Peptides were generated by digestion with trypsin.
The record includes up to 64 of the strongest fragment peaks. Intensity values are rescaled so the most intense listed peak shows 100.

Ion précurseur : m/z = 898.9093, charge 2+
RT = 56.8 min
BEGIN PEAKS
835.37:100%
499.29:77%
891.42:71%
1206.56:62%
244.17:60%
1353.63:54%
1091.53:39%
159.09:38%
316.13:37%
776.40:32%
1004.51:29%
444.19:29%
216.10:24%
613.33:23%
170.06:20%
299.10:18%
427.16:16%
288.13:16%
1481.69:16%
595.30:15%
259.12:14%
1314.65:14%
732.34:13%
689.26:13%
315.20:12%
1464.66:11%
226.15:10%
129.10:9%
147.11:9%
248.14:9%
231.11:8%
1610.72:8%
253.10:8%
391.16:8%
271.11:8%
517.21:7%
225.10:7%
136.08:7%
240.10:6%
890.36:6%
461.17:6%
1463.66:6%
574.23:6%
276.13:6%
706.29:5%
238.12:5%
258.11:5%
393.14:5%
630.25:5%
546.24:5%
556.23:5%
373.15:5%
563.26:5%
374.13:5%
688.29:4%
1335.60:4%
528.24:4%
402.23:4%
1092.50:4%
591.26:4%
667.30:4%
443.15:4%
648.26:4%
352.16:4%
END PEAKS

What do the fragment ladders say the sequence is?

Neutral mass 1795.804 Da (precursor m/z 898.9093, 2+).

Reading the y ions from the C-terminus, with water plus a proton (19.018) as the start:
y1 147.11: +128.09 = K
y2 244.17: +97.06 = P
y3 315.20: +71.03 = A
y4 402.23: +87.03 = S
y5 499.29: +97.06 = P
y6 613.33: +114.04 = N
y7 776.40: +163.07 = Y
y8 891.42: +115.02 = D
y9 1004.51: +113.09 = L/I
y10 1091.53: +87.02 = S
y11 1206.56: +115.03 = D
y12 1353.63: +147.07 = F
y13 1481.69: +128.06 = Q
y14 1610.72: +129.03 = E
Taking the last y ion from MH+ leaves 186.09 = W

The b ions, taken from the N-terminus, build up from a proton (1.007):
b2 316.13: +315.12 = a gap that could be E + W
b3 444.19: +128.06 = Q
b4 591.26: +147.07 = F

Assigned peptide WEQFDSIDYNPSAPK, theoretical mass 1795.805 Da. The masses do not tell L from I, so that choice is not read from the ladders.

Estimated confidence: 0.99
Assignments: 129.10 -> y1-H2O+ | 136.08 -> imm. Y | 147.11 -> y1+ | 159.09 -> imm. W | 226.15 -> y2-H2O+ | 244.17 -> y2+ | 248.14 -> internal QF-CO | 276.13 -> internal QF | 288.13 -> a2+ | 315.20 -> y3+ | 316.13 -> b2+ | 391.16 -> internal QFD | 393.14 -> internal DYN | 402.23 -> y4+ | 427.16 -> b3-NH3+ | 444.19 -> b3+ | 499.29 -> y5+ | 563.26 -> a4+ | 574.23 -> b4-NH3+ | 591.26 -> b4+ | 613.33 -> y6+ | 689.26 -> b5-NH3+ | 732.34 -> y13-H2O++ | 776.40 -> y7+ | 891.42 -> y8+ | 1004.51 -> y9+ | 1091.53 -> y10+ | 1206.56 -> y11+ | 1353.63 -> y12+ | 1464.66 -> y13-NH3+ | 1481.69 -> y13+ | 1610.72 -> y14+